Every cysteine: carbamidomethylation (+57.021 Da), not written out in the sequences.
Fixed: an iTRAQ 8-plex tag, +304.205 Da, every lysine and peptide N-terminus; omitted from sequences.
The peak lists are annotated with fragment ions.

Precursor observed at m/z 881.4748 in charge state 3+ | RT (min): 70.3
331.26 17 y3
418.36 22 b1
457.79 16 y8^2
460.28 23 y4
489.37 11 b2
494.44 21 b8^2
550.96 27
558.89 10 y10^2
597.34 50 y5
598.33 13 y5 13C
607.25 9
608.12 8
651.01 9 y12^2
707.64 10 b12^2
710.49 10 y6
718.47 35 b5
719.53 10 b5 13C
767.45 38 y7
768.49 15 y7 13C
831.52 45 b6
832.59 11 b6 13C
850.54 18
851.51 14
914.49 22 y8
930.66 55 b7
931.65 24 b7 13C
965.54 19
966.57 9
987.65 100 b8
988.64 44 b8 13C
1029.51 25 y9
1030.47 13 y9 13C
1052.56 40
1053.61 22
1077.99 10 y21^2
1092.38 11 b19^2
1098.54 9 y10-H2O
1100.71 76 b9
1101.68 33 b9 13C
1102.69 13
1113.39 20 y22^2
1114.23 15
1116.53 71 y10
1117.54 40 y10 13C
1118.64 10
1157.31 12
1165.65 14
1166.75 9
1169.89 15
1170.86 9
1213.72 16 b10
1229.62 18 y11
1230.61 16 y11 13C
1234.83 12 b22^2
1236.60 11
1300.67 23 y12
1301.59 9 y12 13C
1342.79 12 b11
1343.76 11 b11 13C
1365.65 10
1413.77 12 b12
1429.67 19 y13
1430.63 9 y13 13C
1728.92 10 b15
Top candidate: LAGGDLVGLLEALSDM(ox)GLHEGVR
How sure: 0.99
Chemical formula: C107[13C]7H192N31[15N]O37S
Theoretical neutral mass: 2641.4052 Da
Mass error: -1.0 ppm
Matched intensity: 79%
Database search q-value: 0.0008
Source protein: Nuclear factor NF-kappa-B p100 subunit (Nfkb2, A0A8I6G6F3)
Residues: 826-848
Measured neutral mass: 2641.403 Da
Stretches of unproven order: G3-D5, G21-V22

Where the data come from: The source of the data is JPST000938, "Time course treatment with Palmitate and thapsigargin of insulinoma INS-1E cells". The sample under study is from Rattus rattus. Rat INS-1E insulinoma cells were treated with palmitate or thapsigargin over a time course (0, 4, 16, 24 h) in biological duplicate, each set labelled with iTRAQ 8-plex. The study maps the beta-cell proteome response to lipotoxicity and ER stress. Conditions of this sample: material: INS-1E insulinoma cells; strain: INS-1E. Protease for the digest: trypsin. Instrument: LTQ Orbitrap Velos (fragmentation by CID). Low-resolution MS/MS; allow 0.5 m/z on fragment masses.